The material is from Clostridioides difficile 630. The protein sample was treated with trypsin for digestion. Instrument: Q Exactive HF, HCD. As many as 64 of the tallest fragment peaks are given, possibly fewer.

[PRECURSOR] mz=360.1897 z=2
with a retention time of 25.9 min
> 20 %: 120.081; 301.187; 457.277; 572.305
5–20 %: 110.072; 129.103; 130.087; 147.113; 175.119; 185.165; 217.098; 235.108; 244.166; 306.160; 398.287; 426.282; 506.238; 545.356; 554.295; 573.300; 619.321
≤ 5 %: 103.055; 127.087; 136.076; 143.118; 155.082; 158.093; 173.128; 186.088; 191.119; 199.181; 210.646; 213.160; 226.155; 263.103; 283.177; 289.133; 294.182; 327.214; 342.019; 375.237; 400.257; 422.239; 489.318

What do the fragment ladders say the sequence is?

The precursor ion (m/z 360.1897, charge 2+) has a neutral mass of 718.365 Da.

Starting from water plus a proton (19.018), the y series reads from the C-terminus:
y1 147.113: +128.095 = K
y2 244.166: +97.053 = P
y3 301.187: +57.021 = G
y4 400.257: +99.070 = V
y5 457.277: +57.020 = G
y6 572.305: +115.028 = possibly D
From the last y ion to the intact peptide (MH+): 147.07 = F

Putting the steps together: F<115.028>GVGPK. This is not a full sequence.

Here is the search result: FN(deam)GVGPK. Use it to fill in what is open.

N(deam) weighs 115.027, for the gap of 115.028.
Calculated mass 718.365 Da; observed 718.365 Da.

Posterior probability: 0.99
Interpreted peaks: imm F at 120.081 | internal GP-CO at 127.087 | y1-H2O at 129.103 | y1-NH3 at 130.087 | y1 at 147.113 | internal GP at 155.082 | y2-H2O at 226.155 | a2 at 235.108 | y2 at 244.166 | b2 at 263.103 | y3-H2O at 283.177 | y3 at 301.187 | y4 at 400.257 | y5 at 457.277 | y6 at 572.305